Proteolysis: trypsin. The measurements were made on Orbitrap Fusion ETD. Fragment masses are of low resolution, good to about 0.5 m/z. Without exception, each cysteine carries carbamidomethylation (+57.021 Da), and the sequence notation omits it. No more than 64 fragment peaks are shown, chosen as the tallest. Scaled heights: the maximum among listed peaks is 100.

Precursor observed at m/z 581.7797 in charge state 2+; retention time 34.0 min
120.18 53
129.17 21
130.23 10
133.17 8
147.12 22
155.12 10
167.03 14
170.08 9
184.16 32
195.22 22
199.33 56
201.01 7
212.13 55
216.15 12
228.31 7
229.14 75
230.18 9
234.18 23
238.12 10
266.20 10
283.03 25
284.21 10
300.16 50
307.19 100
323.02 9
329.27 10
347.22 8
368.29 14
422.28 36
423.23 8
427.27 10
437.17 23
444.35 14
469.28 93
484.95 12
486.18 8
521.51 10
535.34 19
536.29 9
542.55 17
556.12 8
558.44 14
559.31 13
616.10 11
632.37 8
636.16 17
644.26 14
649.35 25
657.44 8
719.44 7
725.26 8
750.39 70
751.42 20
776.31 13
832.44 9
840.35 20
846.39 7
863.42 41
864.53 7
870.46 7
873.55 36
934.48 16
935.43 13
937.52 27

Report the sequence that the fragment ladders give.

The precursor, m/z 581.7797 with charge state 2+, has neutral mass 1161.545 Da.

Stepping through the y ions from the C-terminus, beginning from water plus a proton (19.018):
y1 147.12: +128.10 = K/Q
y2 307.19: +160.07 = C(+57.02)
y3 422.28: +115.09 = D
y4 535.34: +113.06 = L/I
y5 649.35: +114.01 = N
y6 750.39: +101.04 = T
y7 863.42: +113.03 = L/I
y8 934.48: +71.06 = A
Last y ion to MH+: 228.07 = a gap consistent with D + L/I, or E + V, or M + P, or N + N

The b ions, taken from the N-terminus, build up from a proton (1.007):
b2 229.14: +228.13 = a gap consistent with D + L/I, or E + V, or M + P, or N + N
b3 300.16: +71.02 = A

Together the steps give (228.13 Da)ALTNLDC(K/Q), with each open stretch written as its mass. L = Leu or Ile.

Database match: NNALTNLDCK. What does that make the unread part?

The gap of 228.13 is NN, calculated 228.086.
Calculated mass 1161.545 Da; observed 1161.545 Da.

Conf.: 99%
Interpreted peaks:
* 129.17 = y1-H2O+
* 147.12 = y1+
* 201.01 = a2+
* 212.13 = b2-NH3+
* 229.14 = b2+
* 300.16 = b3+
* 307.19 = y2+
* 422.28 = y3+
* 423.23 = y3+ isotope
* 535.34 = y4+
* 536.29 = y4+ isotope
* 632.37 = y5-NH3+
* 649.35 = y5+
* 750.39 = y6+
* 751.42 = y6+ isotope
* 846.39 = y7-NH3+
* 863.42 = y7+
* 864.53 = y7+ isotope
* 934.48 = y8+